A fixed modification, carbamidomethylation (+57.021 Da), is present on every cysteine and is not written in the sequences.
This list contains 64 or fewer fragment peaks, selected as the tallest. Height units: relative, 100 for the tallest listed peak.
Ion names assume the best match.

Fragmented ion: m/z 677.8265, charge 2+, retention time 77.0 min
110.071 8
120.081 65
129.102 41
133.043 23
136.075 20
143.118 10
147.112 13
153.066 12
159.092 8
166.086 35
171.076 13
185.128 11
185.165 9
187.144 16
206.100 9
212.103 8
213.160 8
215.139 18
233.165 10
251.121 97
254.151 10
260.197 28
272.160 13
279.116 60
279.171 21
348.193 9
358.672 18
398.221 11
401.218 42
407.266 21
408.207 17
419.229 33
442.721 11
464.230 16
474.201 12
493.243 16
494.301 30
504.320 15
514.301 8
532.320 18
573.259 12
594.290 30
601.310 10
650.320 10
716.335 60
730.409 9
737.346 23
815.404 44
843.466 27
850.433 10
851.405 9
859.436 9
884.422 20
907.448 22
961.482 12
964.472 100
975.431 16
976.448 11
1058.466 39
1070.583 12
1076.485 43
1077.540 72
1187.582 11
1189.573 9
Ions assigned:
imm(F) 120.081
b6 716.335
b7 815.404
b9 1076.485
b9-H2O 1058.466
y1 166.086
imm(C(cam)) 133.043
y2 279.171
b6(2+) 358.672
b7(2+) 408.207
b8 975.431
int(PNFD) 474.201
b5 601.310
b10 1189.573
Possible identities:
* KNPNFDVCTLF - firm
PTMs: only the fixed ones | Calculated mass: 1353.6387 Da | Intensity explained: 28% | Bonds covered: 6 of 10 | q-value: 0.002 | Protein's organism: Rattus norvegicus | Measured neutral mass: 1353.638 Da | Cleavage: one end was not made by the enzyme

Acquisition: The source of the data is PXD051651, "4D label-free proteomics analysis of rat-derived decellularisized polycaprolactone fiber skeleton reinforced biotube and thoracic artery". The origin of the sample is Rattus norvegicus. Experimental condition: material: decellularized polycaprolactone fiber reinforced biotube. enzyme=trypsin. For these measurements the instrument was Orbitrap Fusion and fragmentation was done by HCD.